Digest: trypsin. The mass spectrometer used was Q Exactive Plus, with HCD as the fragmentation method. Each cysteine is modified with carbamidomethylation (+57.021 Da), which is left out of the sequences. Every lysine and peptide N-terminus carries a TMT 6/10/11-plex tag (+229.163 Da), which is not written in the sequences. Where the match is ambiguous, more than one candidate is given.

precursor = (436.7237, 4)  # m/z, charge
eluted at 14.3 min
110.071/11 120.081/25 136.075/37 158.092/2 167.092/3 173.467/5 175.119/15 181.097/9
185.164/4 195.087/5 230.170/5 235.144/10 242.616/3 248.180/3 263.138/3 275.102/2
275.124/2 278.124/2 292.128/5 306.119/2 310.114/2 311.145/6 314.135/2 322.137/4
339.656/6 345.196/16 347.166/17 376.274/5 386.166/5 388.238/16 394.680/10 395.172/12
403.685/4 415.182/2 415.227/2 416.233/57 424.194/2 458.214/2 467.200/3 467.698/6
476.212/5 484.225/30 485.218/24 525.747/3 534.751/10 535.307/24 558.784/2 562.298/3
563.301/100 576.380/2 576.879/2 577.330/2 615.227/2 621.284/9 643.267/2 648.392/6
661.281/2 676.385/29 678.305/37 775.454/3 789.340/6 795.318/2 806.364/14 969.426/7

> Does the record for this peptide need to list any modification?
None.

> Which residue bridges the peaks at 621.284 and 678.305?
The gap equals 57.021 and corresponds to glycine (G), which has a residue mass of 57.021.

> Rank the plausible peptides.
DAFIVYQGHHGDR
Est. probability: 99%

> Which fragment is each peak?
110.071: immonium H; 120.081: immonium F; 136.075: immonium Y; 158.092: y1-NH3; 167.092: int GH-CO; 175.119: y1; 195.087: int GH; 230.170: whole tag; 235.144: int VY-CO; 242.616: y4²⁺; 263.138: int VY; 275.124: int HH; 292.128: int YQ; 310.114: int HGD; 311.145: y5²⁺; 339.656: y6²⁺; 345.196: b1; 347.166: y3; 388.238: a2; 394.680: y7-H2O²⁺; 395.172: y7-NH3²⁺; 403.685: y7²⁺; 416.233: b2; 467.200: y4-NH3; 476.212: y8-H2O²⁺; 484.225: y4; 485.218: y8²⁺; 525.747: y9-H2O²⁺; 534.751: y9²⁺; 535.307: a3; 563.301: b3; 621.284: y5; 648.392: a4; 661.281: y6-NH3; 676.385: b4; 678.305: y6; 775.454: b5; 789.340: y7-NH3; 806.364: y7; 969.426: y8

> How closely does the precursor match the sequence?
Using the theoretical m/z of 436.7246, one obtains an error of -2.0 ppm.